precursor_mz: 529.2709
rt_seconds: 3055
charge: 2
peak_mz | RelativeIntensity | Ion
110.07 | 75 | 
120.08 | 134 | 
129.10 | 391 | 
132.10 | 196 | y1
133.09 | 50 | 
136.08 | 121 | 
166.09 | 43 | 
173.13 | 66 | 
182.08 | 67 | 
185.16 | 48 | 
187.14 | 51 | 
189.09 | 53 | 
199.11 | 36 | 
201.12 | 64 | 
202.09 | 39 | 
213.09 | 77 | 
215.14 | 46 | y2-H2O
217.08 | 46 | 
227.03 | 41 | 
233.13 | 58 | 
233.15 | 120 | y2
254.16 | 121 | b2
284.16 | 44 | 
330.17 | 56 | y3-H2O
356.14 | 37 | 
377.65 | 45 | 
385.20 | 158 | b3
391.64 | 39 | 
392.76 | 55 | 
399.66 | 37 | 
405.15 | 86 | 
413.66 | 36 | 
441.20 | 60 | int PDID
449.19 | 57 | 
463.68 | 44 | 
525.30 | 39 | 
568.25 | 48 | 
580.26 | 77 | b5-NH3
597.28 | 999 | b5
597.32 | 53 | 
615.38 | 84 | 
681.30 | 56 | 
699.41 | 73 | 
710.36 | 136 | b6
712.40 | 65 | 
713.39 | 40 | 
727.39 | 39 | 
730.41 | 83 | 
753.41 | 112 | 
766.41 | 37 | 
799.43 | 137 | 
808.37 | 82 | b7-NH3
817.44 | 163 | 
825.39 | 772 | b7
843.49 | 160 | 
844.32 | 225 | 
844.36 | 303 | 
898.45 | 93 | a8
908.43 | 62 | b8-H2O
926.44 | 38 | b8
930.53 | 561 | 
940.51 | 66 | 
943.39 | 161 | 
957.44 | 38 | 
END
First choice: RPMPDIDTL [firm]
Chemical formula: C45H76N12O15S
Monoisotopic mass: 1056.5274 Da
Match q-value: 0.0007
Species: Homo sapiens

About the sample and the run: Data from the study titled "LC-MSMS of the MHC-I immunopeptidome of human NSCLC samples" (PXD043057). The biological source of the sample is Homo sapiens. Recorded for this sample: material: lung tumor tissue; clinical group: non-small cell lung carcinoma; extract: MHC class I immunoprecipitation (W6/32), eluted peptides. The analysis was done without digesting the sample with a protease. These spectra were measured on orbitrap.